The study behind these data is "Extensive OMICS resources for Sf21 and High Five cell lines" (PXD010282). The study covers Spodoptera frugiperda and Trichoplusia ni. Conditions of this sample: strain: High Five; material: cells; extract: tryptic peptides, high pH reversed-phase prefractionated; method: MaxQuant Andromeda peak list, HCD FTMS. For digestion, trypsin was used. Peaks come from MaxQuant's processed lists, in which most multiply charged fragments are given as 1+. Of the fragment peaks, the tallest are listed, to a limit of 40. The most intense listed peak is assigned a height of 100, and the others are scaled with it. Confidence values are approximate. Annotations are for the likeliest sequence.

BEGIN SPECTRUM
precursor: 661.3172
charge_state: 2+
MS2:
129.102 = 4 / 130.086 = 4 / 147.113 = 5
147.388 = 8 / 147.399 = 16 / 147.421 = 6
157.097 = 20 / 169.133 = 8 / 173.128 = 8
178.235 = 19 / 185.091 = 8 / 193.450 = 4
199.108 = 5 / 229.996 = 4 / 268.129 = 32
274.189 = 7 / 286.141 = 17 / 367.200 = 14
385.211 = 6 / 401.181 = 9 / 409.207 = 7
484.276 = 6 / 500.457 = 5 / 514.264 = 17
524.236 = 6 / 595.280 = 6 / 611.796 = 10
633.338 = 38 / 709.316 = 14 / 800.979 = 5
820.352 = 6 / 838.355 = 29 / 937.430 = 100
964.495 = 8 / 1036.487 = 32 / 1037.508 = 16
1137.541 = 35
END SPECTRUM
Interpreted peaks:
ion	m/z
y1-H2O+	129.10
y1-NH3+	130.09
y1+	147.11
a2+	157.10
b2+	185.09
internal-PT	199.11
b3-H2O+	268.13
b3+	286.14
b4-H2O+	367.20
b4+	385.21
y3+	409.21
b5+	484.28
y4+	524.24
y5+	595.28
y6+	709.32
y7-H2O+	820.35
y7+	838.36
y8+	937.43
y9+	1036.49
y10+	1137.54
ID: SPTVVENADFDK (0.99)
Modifications: none
Backbone bonds with an ion: 9 of 11